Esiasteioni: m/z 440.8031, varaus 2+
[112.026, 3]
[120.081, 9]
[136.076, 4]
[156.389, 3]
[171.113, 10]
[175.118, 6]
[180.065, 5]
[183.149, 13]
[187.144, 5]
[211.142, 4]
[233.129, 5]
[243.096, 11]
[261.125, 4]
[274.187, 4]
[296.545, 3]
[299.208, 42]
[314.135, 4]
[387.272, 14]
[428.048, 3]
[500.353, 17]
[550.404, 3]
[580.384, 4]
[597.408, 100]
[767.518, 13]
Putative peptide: LGIPLIVR - almost certain
Chemical formula: C42H77N11O9 | Taxon: Ramazzottius varieornatus | Measured neutral mass: 879.592 Da | Order not shown by the fragments: none
Annotation: b2 (171.113) | y1 (175.118) | IP-CO internal (183.149) | IP internal (211.142) | y2 (274.187) | y5++ (299.208) | y3 (387.272) | y4 (500.353) | y5-NH3 (580.384) | y5 (597.408) | y7 (767.518)

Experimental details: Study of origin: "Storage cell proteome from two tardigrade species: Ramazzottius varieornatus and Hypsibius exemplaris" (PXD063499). Organisms in this study: Ramazzottius varieornatus and Hypsibius exemplaris. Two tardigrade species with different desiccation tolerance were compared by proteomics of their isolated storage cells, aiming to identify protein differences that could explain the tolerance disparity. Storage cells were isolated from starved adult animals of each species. Conditions of this sample: material: storage cells; treatment: starved 48 h. Enzyme: trypsin. The peptide ions were fragmented by HCD; the mass spectrometer was Orbitrap Exploris 480.